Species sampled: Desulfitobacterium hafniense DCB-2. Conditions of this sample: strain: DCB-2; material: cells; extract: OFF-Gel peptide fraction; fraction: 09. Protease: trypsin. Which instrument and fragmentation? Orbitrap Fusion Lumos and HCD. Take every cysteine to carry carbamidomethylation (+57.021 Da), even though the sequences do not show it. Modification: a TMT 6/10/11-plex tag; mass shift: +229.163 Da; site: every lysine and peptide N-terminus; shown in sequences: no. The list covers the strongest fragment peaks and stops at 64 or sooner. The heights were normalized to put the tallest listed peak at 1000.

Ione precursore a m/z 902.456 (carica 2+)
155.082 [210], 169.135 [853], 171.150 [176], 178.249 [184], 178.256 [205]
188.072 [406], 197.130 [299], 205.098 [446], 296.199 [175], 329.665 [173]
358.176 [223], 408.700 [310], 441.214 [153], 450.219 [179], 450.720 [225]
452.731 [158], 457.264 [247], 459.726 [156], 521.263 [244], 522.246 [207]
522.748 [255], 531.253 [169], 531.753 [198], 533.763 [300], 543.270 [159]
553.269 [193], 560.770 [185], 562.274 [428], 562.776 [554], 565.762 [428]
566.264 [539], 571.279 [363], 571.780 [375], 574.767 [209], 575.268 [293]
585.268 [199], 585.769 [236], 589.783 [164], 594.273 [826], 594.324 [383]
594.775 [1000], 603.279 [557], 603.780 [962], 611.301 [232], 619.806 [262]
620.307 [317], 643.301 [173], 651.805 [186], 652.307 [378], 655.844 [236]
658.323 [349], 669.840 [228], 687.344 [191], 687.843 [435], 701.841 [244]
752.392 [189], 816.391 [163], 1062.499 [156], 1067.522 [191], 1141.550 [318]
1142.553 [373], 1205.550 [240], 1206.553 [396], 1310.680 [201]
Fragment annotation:
m/z 205.10: y1
m/z 521.26: b3
m/z 658.32: b4
m/z 816.39: b6
m/z 531.25: b9++
m/z 574.77: b10++
m/z 1205.55: b11
m/z 603.28: b11++
m/z 651.81: b12++
m/z 457.26: b3-CH4SO
m/z 594.32: b4-CH4SO
m/z 752.39: b6-CH4SO
m/z 522.25: b9-H2O++
m/z 565.76: b10-H2O++
m/z 1141.55: b11-CH4SO
m/z 594.27: b11-H2O++
m/z 296.20: internal PVV
m/z 522.75: b9-H2O++ isotope
m/z 531.75: b9++ isotope
m/z 566.26: b10-H2O++ isotope
m/z 575.27: b10++ isotope
m/z 594.78: b11-H2O++ isotope
m/z 1142.55: b11-CH4SO isotope
Best candidate: GSM(ox)HGTTSGSGPVVVW
Confidence: 0.98
Modifications: oxidation on M3
Calculated monoisotopic mass: 1802.8824 Da
Share of listed intensity explained: 41%
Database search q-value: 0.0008
Taxon: Desulfitobacterium hafniense
Observed mass: 1802.897 Da
Residues whose order the peaks leave open: G1-M3, G5-T6, T7-G9